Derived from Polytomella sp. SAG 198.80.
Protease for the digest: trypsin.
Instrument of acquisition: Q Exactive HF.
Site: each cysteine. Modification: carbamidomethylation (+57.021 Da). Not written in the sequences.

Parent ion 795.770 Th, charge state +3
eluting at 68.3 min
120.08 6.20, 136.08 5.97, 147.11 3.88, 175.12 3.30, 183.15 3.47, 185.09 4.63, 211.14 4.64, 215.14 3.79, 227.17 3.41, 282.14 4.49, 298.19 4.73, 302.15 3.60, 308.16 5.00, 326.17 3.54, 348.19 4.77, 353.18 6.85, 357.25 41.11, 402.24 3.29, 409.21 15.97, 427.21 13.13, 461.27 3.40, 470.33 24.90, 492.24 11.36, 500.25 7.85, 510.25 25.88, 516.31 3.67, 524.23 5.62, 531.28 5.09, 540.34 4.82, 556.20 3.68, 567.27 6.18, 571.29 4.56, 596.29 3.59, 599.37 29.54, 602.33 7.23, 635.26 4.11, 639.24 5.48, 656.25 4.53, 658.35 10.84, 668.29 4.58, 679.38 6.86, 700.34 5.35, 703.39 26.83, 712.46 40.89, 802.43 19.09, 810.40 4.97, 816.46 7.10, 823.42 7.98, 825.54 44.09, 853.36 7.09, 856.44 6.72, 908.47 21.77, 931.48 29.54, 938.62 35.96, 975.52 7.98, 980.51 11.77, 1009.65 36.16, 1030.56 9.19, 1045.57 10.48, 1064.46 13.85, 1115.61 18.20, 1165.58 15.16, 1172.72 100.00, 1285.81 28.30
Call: (-17.03)-QTLTTGDGNQTIYALLLELPLK (confidence 0.99)
Modifications: cyclisation to pyroglutamate on the N-terminus
Chemical formula: C108H177N25O35
Calculated mass: 2384.2839 Da
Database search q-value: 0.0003
Residues the ladder does not order: Q1-L3, T5-T11, P20-L21
Ion assignments:
147.11	y1
357.25	y3
470.33	y4
599.37	y5
712.46	y6
825.54	y7
938.62	y8
1009.65	y9
1172.72	y10
1285.81	y11
1030.56	y19++
326.17	b3
427.21	b4
308.16	b3-H2O
409.21	b4-H2O
510.25	b5-H2O
567.27	b6-H2O
853.36	b9-H2O
185.09	a2
183.15	int LP-CO
211.14	int LP
215.14	int TL
227.17	int LL
348.19	int IYA
461.27	int IYAL
136.08	imm. Y